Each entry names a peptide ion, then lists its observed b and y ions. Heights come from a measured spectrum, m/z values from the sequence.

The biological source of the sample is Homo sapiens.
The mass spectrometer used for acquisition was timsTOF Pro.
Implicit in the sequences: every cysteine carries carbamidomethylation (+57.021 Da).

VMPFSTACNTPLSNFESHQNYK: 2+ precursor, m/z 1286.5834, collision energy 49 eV
552.28	134 (y4)
689.34	999 (y5)
776.37	938 (y6)
1109.48	122 (b10)
1166.52	158 (y9)

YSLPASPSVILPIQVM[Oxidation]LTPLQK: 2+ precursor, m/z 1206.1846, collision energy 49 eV
275.17	544 (y2)
364.19	488 (b3)
485.31	999 (y4)
532.28	322 (b5)
586.36	244 (y5)
619.31	511 (b6)
699.44	977 (y6)
846.48	655 (y7)
902.46	721 (b9)
945.54	244 (y8)
1015.55	111 (b10)
1073.60	422 (y9)
1128.63	278 (b11)
1283.74	366 (y11)
1396.82	233 (y12)
1509.91	411 (y13)

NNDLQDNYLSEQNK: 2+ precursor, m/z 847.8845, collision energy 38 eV
229.09	520 (b2)
261.16	541 (y2)
344.12	999 (b3)
389.21	430 (y3)
457.20	270 (b4)
518.26	395 (y4)
585.26	506 (b5)
605.29	895 (y5)
700.29	395 (b6)
718.37	652 (y6)
814.33	389 (b7)
881.44	319 (y7)
977.40	104 (b8)
995.48	160 (y8)
1090.48	326 (b9)
1110.51	395 (y9)
1238.56	264 (y10)
1306.55	76 (b11)
1351.65	423 (y11)
1466.68	139 (y12)

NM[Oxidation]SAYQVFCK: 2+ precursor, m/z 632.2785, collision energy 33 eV
262.09	338 (b2)
307.14	999 (y2)
349.12	300 (b3)
420.15	323 (b4)
454.21	834 (y3)
553.28	924 (y4)
583.22	180 (b5)
681.34	616 (y5)
711.28	556 (b6)
810.35	255 (b7)
844.40	759 (y6)
915.44	240 (y7)
1002.47	886 (y8)
1149.51	533 (y9)

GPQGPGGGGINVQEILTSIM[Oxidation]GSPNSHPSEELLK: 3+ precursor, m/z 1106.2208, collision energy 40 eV
340.16	306 (b4)
373.28	201 (y3)
502.32	427 (y4)
608.28	298 (b8)
625.82	266 (y11(2+))
631.37	177 (y5)
669.34	999 (y12(2+))
778.38	258 (b10)
815.45	338 (y7)
871.42	274 (y16(2+))
921.95	338 (y17(2+))
991.50	443 (b12)
1355.19	306 (y25(2+))
1489.25	395 (y29(2+))
1517.76	330 (y30(2+))

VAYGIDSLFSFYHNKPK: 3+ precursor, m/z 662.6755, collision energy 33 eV
244.17	415 (y2)
372.26	730 (y3)
510.77	112 (y8(2+))
584.30	898 (y9(2+))
623.36	561 (y5)
684.36	438 (y11(2+))
706.34	359 (b7)
741.87	999 (y12(2+))
786.43	528 (y6)
798.41	483 (y13(2+))
826.93	438 (y14(2+))
908.46	954 (y15(2+))
933.49	326 (y7)
1020.53	146 (y8)
1167.59	225 (y9)
1200.59	326 (b11)

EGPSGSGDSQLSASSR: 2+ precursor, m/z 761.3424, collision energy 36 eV
262.15	505 (y2)
349.18	841 (y3)
371.16	597 (b4)
420.22	532 (y4)
428.18	239 (b5)
507.25	999 (y5)
515.21	418 (b6)
572.23	451 (b7)
620.34	402 (y6)
687.26	114 (b8)
748.39	71 (y7)
835.43	472 (y8)
902.35	119 (b10)
950.45	163 (y9)
1007.48	483 (y10)
1015.43	315 (b11)
1094.51	119 (y11)
1102.46	223 (b12)
1151.53	54 (y12)
1238.56	239 (y13)